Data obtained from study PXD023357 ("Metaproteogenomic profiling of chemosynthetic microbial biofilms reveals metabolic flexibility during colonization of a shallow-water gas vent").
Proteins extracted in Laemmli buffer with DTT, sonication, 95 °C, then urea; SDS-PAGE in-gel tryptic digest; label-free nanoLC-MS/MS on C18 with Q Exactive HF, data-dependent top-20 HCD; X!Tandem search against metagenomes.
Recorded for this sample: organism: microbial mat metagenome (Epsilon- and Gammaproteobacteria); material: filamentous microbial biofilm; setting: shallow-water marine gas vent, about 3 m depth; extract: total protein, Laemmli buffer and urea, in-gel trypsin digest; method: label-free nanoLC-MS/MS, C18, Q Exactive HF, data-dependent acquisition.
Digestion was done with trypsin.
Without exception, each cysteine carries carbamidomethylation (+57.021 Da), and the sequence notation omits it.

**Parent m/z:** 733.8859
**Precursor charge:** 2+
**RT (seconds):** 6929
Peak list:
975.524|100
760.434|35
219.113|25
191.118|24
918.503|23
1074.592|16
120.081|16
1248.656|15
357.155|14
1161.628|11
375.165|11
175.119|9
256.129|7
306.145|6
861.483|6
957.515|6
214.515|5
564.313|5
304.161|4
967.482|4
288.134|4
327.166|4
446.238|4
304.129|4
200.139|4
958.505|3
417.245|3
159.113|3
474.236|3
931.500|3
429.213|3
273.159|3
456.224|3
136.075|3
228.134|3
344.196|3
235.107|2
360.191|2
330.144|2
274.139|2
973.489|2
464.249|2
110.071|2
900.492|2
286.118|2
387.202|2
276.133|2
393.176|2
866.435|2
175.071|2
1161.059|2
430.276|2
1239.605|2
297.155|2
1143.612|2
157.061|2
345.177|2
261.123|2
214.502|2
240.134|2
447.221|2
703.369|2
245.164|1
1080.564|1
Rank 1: AFSSVGGTPVFIER
Estimated probability: 0.99
Modified residues: none; Theoretical neutral mass: 1465.7565 Da; Precursor error: +0.5 ppm; Matched intensity: 78%; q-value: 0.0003; Precursor neutral mass: 1465.757 Da; Order taken from the database: A1-F2, P9-V10
Ion assignments: 975.524 [y9], 760.434 [y6], 219.113 [b2], 191.118 [a2], 918.503 [y8], 1074.592 [y10], 120.081 [imm F], 1248.656 [y12], 1161.628 [y11], 375.165 [b4-H2O], 175.119 [y1], 256.129 [internal GTP], 306.145 [b3], 861.483 [y7], 957.515 [y9-H2O], 564.313 [y4], 304.161 [y2], 288.134 [b3-H2O], 958.505 [y9-NH3], 417.245 [y3], 474.236 [b5-H2O], 344.196 [internal PVF], 235.107 [internal FS], 274.139 [internal SSV], 900.492 [y8-H2O], 393.176 [b4], 175.071 [internal SS], 1143.612 [y11-H2O], 157.061 [internal SS-H2O]